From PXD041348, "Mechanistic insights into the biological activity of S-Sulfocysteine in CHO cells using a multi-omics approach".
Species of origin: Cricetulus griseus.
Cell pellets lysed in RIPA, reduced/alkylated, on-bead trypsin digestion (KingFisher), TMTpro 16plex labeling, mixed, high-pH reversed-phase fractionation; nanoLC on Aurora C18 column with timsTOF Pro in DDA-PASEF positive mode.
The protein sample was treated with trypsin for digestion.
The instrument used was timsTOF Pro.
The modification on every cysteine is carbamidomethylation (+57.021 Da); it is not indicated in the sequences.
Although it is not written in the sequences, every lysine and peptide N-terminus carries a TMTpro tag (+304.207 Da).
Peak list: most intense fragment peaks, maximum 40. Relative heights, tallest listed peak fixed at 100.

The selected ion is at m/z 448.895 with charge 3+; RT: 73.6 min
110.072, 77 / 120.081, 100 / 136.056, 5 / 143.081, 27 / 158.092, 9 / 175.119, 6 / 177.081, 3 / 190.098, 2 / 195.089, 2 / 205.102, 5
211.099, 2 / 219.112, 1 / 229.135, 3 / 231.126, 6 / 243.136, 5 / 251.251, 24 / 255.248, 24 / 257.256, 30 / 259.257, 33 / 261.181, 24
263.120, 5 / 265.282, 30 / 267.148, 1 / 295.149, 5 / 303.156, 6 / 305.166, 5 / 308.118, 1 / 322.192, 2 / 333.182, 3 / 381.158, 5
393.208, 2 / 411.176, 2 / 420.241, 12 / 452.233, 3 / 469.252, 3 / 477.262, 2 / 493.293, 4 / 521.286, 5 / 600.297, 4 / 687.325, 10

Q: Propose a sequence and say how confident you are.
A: DTHSMFFR (99%)

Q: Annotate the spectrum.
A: 175.119 -> y1, 322.192 -> y2, 469.252 -> y3, 600.297 -> y4, 687.325 -> y5, 420.241 -> b1, 521.286 -> b2, 158.092 -> y1-17, 305.166 -> y2-17, 452.233 -> y3-17, 493.293 -> a2, 110.072 -> Imm-H, 120.081 -> Imm-F